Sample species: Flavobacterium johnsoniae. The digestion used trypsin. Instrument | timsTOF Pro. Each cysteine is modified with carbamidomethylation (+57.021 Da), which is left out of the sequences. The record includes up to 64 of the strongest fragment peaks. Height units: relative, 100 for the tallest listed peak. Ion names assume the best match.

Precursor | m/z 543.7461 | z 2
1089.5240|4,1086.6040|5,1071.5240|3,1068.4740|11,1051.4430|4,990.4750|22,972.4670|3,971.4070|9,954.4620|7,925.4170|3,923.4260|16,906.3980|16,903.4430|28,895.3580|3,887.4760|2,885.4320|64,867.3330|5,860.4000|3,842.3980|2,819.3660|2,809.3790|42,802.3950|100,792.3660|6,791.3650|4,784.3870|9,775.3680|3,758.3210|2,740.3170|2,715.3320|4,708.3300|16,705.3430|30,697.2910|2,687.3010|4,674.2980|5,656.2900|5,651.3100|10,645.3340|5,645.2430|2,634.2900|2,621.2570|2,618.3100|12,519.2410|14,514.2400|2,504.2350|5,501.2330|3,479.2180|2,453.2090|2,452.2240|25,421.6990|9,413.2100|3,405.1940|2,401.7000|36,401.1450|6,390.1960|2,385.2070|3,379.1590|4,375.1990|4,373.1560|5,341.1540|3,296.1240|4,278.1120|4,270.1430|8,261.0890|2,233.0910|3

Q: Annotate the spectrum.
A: y7 809.38; y6 708.33; y8 923.43; y8-NH3 906.40; y5 651.31; y4 504.24; b2 278.11; y7-H2O 791.37; b3 379.16; y3 375.20; b2-NH3 261.09; y5-NH3 634.29; y7++ 405.19; y8-H2O++ 453.21

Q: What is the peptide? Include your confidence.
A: YNTGFENNK (very high, 99%)

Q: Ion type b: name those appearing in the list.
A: b2 and b3.

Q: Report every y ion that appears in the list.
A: y3, y4, y5, y6, y7 and y8.

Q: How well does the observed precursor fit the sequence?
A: The m/z should be 543.7462 in theory, so the error is -0.1 ppm.

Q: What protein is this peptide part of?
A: Iron complex outermembrane recepter protein (SAMN05444388_102383, A0A1M5J4K2), residues 215 to 223; the same sequence is also encoded elsewhere (other genes: 1).